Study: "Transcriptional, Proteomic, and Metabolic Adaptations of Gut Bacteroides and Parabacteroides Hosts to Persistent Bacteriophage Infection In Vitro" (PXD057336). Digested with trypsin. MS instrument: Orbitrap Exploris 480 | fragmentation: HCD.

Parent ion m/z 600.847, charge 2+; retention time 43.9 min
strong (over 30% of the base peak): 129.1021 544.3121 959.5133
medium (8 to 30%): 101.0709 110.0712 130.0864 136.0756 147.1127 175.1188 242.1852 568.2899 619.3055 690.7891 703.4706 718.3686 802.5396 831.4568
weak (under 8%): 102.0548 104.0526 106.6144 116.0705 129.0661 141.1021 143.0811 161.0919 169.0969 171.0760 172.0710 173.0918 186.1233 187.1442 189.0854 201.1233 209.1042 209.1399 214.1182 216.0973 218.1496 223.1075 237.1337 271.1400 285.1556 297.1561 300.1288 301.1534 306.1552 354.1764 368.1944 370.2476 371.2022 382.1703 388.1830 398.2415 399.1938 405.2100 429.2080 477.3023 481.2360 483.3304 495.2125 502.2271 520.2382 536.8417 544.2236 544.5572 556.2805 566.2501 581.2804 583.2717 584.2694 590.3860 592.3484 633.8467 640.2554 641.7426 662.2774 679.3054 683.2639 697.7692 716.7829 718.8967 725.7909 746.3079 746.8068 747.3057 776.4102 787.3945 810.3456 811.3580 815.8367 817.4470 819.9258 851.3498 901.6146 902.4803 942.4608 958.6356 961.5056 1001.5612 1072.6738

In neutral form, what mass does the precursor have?
1199.679 Da. Working: subtract the proton mass 1.00728 from the m/z, then multiply by 2.

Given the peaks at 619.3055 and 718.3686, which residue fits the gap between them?
The spacing comes out at 99.0631. That corresponds to valine (V), residue mass 99.0684.

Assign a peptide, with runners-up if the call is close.
IKGAIVVDTER
Conf.: high

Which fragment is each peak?
175.1188  y1
405.2100  y3
520.2382  y4
619.3055  y5
718.3686  y6
831.4568  y7
902.4803  y8
959.5133  y9
544.3121  y10²⁺
242.1852  b2
370.2476  b4
483.3304  b5
388.1830  y3-NH3
502.2271  y4-H2O
301.1534  y5-H2O²⁺
592.3484  p-NH3²⁺
102.0548  immonium E

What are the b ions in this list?
b2, b4 and b5.

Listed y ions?
y1, y3, y4, y5, y6, y7, y8, y9 and y10.